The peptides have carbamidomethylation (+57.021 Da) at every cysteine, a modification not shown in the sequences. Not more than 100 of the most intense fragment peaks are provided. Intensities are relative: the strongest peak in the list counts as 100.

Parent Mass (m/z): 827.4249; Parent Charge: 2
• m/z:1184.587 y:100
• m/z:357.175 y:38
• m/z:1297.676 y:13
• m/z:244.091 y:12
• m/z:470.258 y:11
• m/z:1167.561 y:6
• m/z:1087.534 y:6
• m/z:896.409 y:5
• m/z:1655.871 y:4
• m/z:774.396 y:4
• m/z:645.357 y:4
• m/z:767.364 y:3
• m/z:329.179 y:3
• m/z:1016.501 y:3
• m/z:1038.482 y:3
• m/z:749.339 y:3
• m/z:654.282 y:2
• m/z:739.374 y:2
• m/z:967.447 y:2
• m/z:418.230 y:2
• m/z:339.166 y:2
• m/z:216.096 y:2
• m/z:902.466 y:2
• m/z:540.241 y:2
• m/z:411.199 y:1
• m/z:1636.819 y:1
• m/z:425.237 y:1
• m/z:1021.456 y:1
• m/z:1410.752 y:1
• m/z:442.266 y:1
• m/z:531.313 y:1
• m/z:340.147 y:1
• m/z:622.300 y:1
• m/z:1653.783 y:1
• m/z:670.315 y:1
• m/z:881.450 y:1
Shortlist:
#1 NELLPANQENLEAAK (confidence 0.99)
Modifications: none; Chemical formula: C70H116N20O26; Cleavages seen: 10 of 14; Residues the ladder does not order: N1-E2, E12-K15
Fragment matches:
418.230,y4
531.313,y5
645.357,y6
774.396,y7
902.466,y8
1016.501,y9
1087.534,y10
1184.587,y11
1297.676,y12
1410.752,y13
244.091,b2
357.175,b3
470.258,b4
1167.561,y11-NH3
339.166,b3-H2O
340.147,b3-NH3
216.096,a2
329.179,a3
442.266,a4
411.199,internal PANQ
540.241,internal PANQE
654.282,internal PANQEN

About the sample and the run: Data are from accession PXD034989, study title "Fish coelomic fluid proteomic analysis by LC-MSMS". Enzymatic digestion was performed using trypsin. Instrument = timsTOF Pro.